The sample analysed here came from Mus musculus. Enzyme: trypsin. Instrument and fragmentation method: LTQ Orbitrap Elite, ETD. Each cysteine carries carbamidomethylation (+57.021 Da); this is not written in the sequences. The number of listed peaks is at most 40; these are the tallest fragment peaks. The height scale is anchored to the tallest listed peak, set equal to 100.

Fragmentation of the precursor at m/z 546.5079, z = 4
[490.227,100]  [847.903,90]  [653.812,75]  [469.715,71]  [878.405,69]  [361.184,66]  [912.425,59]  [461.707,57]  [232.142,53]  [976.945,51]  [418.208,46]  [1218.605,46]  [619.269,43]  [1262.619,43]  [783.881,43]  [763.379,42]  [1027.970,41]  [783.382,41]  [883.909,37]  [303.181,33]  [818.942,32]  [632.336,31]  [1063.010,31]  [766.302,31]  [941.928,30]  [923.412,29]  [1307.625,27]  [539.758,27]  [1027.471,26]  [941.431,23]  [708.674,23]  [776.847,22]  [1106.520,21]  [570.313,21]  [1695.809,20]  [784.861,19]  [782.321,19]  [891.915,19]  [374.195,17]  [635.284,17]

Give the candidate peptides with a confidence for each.
WVDLTMDDIRRM[+15.9949]EEETK
Match probability: 99%

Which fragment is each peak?
232.142 z2+; 303.181 c2+; 361.184 z3+; 418.208 c3+; 461.707 z7++; 490.227 z4+; 539.758 z8++; 619.269 z5+; 632.336 c5+; 635.284 y5+; 653.812 z10++; 763.379 c6+; 766.302 z6+; 776.847 z12++; 782.321 y6+; 783.382 c12++; 783.881 c12++ isotope; 847.903 c13++; 878.405 c7+; 883.909 z14++; 912.425 c14++; 923.412 z7+H+; 941.431 z15++; 941.928 z15++ isotope; 976.945 c15++; 1027.471 c16++; 1027.970 c16++ isotope; 1106.520 c9+; 1262.619 c10+; 1307.625 z10+H+

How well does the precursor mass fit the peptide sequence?
Referenced to the computed m/z of 546.5081, the error is -0.4 ppm.

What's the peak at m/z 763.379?
The annotation at m/z 763.379 is c6+, which stands for the first 6 residues (WVDLTM), charge 1+.